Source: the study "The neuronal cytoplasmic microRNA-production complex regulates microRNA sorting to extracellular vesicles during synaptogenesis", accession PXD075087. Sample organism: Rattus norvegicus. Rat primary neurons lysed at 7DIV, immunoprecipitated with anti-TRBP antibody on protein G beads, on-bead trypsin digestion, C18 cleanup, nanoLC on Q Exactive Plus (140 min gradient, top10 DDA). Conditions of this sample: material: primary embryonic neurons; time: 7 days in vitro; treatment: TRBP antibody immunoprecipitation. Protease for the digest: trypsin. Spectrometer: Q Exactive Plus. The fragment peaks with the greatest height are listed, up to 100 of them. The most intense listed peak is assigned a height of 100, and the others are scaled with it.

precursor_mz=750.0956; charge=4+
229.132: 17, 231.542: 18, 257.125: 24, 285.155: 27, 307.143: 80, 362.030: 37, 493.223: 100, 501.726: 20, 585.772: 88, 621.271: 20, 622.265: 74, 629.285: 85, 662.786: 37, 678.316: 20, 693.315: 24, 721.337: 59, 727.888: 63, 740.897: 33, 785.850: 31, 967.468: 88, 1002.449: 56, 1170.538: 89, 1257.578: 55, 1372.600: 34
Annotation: 307.143 y2 +C[Carbamidomethyl]K; 493.223 y3 +W; 622.265 y4 +E; 721.337 y5 +V; 1002.449 y8 +GSH; 501.726 y8^2+; 1170.538 y10 +PA; 585.772 y10^2+; 1257.578 y11 +S; 629.285 y11^2+; 1372.600 y12 +D; 693.315 y26^4+; 285.155 b4; 967.468 b11; 257.125 internal-AGGA
Match: VAGGASGSSRHPSMETLDSPAGSHVEWC[Carbamidomethyl]K (prob. 90%)
PTMs: carbamidomethylation on C28; Calculated monoisotopic mass: 2996.3505 Da; Mass error: +0.9 ppm; Order not fixed by the main ion series: V1-G3, A5-H11, P12-L17, P20-A21, G22-H24, C28-K29